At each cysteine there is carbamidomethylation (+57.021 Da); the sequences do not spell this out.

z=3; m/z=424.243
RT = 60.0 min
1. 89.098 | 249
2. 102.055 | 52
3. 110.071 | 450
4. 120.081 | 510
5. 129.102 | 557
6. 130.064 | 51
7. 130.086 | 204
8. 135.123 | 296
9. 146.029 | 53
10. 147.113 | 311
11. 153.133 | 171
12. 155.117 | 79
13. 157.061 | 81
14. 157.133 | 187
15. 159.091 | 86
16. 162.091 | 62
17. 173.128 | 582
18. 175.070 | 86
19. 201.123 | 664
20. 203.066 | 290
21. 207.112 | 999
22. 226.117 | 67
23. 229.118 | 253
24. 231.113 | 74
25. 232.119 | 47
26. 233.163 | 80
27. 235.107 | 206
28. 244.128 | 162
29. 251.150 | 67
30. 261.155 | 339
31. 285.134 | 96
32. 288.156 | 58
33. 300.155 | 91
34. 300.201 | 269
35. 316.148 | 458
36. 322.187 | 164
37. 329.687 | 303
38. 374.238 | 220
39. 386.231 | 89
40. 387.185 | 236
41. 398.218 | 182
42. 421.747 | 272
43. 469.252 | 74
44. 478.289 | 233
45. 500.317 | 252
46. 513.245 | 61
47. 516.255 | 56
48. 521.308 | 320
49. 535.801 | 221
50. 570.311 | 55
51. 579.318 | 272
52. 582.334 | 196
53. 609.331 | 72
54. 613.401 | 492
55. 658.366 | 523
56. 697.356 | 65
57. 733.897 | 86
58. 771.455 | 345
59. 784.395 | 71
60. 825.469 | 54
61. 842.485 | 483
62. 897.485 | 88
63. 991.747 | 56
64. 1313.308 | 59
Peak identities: 110.071 -> immonium H, 120.081 -> immonium F, 129.102 -> y1-H2O, 130.086 -> y1-NH3, 147.113 -> y1, 173.128 -> a2, 175.070 -> int. SD-CO, 201.123 -> b2, 203.066 -> int. SD, 229.118 -> int. DL, 244.128 -> y2-NH3, 251.150 -> int. LH, 261.155 -> y2, 285.134 -> int. HF, 288.156 -> a3, 300.155 -> int. DLA, 316.148 -> b3, 322.187 -> int. ALH, 329.687 -> y5^2, 374.238 -> y3, 386.231 -> y6^2, 387.185 -> int. SDLA, 398.218 -> int. LHF, 421.747 -> y7^2, 469.252 -> int. ALHF, 478.289 -> y8^2, 521.308 -> y4, 535.801 -> y9^2, 570.311 -> y10-H2O^2, 579.318 -> y10^2, 658.366 -> y5, 771.455 -> y6, 825.469 -> y7-NH3, 842.485 -> y7, 897.485 -> b8
Hits: {"LSDLALHFLNK": "99%"}
Modified residues: none
Elemental formula: C59H95N15O16
Calculated mass: 1269.7081 Da
Explained intensity: 67%
Bond coverage: 10 of 10
Organism: Homo sapiens
Observed mass: 1269.707 Da
Residues whose order the peaks leave open: none

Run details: Source organism: Homo sapiens. Dynamic SILAC proteomics measured protein degradation rates in quiescent human primary fibroblasts that were wild type, ATG5 knockout or ATG7 knockout. Cells were labeled with heavy arginine and lysine for 0 to 6 days to compare basal autophagic flux between genotypes. Sample conditions: strain: HCA2-hTert; material: primary fibroblasts; genotype: ATG7 knockout; treatment: heavy SILAC labeling (13C6 Arg, 13C6 Lys); time: 4 days of labeling; medium: SILAC MEM with 15% dialyzed FBS; setting: confluent quiescent culture. Spectra were acquired by HCD fragmentation.